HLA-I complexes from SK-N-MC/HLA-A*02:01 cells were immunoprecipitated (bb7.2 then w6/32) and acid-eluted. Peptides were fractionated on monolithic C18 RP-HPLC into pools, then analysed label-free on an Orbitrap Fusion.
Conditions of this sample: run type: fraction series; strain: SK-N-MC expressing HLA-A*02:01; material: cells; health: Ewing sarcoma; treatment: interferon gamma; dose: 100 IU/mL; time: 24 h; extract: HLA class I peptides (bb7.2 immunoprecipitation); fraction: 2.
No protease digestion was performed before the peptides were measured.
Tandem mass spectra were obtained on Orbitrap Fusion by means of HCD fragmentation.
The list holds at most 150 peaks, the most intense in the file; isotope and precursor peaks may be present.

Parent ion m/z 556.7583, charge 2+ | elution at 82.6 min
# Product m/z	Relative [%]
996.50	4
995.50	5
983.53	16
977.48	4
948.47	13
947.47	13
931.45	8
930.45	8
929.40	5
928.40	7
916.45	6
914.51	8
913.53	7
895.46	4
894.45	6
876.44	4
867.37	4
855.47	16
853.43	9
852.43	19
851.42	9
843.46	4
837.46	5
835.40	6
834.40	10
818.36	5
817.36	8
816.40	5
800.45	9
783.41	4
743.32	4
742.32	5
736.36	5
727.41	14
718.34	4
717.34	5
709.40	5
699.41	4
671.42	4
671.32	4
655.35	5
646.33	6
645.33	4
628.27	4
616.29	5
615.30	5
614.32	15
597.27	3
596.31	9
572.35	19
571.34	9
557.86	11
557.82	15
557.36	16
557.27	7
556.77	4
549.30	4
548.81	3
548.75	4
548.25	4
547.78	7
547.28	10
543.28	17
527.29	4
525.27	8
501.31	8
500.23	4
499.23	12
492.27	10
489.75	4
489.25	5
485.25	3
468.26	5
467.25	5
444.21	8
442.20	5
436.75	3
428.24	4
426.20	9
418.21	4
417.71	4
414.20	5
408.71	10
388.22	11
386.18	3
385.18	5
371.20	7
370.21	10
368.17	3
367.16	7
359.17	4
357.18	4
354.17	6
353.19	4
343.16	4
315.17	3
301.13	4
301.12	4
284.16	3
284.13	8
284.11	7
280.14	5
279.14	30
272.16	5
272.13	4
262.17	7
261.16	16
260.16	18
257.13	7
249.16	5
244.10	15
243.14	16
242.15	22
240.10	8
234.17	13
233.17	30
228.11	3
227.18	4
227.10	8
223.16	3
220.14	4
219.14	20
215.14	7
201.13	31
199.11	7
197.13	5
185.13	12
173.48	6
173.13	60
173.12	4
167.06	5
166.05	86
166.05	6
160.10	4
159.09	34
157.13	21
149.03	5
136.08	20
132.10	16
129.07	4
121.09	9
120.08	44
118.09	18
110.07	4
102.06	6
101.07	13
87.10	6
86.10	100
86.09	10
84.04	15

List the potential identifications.
- ALWNEGYIM(+15.99) (confidence 99%)

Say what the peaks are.
* 84.04 = Imm-E-H2O
* 86.10 = Imm-L/I
* 87.10 = Imm-L/I iso1
* 102.06 = Imm-E
* 136.08 = Imm-Y
* 157.13 = a2
* 159.09 = Imm-W
* 160.10 = Imm-W iso1
* 166.05 = y1
* 167.06 = y1 iso1
* 185.13 = b2
* 215.14 = y2-CH4SO
* 279.14 = y2
* 280.14 = y2 iso1
* 301.12 = int NEG
* 442.20 = y3
* 485.25 = b4
* 499.23 = y4
* 500.23 = y4 iso1
* 548.25 = p-NH3++
* 548.75 = p-NH3++ iso1
* 556.77 = p++
* 597.27 = b5-NH3
* 628.27 = y5
* 671.32 = b6
* 742.32 = y6
* 743.32 = y6 iso1
* 817.36 = b7-NH3
* 818.36 = b7-NH3 iso1
* 928.40 = y7
* 929.40 = y7 iso1
* 930.45 = b8-NH3
* 931.45 = b8-NH3 iso1
* 947.47 = b8
* 948.47 = b8 iso1
* 977.48 = y8-CH4SO

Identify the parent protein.
Signal transducer and activator of transcription 3 (STAT3, P40763), residues 578 to 586.

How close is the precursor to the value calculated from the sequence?
The calculated m/z is 556.7577, so the error is +1.1 ppm.

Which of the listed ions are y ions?
y1, y2, y3, y4, y5, y6 and y7.

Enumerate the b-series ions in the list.
b2, b4, b6 and b8.